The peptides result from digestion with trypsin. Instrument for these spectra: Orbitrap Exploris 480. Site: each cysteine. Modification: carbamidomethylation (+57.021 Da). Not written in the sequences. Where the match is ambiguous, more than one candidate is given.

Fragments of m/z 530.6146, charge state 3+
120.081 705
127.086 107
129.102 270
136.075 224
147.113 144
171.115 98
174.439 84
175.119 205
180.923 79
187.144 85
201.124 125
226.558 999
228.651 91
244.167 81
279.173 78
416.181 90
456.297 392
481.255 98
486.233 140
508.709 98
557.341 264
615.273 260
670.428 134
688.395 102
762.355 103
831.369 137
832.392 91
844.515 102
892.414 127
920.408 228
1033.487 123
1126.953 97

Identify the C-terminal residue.
R = arginine.

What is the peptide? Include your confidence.
RAEEEFSALTPLAR (very strong)

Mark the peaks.
175.119 y1
456.297 y4
228.651 y4^2
557.341 y5
279.173 y5^2
670.428 y6
486.233 b4
615.273 b5
762.355 b6
920.408 b8
1033.487 b9
831.369 b7-18
416.181 b7-18^2
892.414 a8
120.081 Imm-F

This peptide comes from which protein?
Transcription elongation factor Spt6 (FOMPIDRAFT_1024572, S8E185, Fomitopsis schrenkii), residues 861 to 874.

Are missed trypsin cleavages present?
n = 1; after R1.

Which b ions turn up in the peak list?
b4, b5, b6, b8 and b9.

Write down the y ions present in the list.
y1, y4, y5 and y6.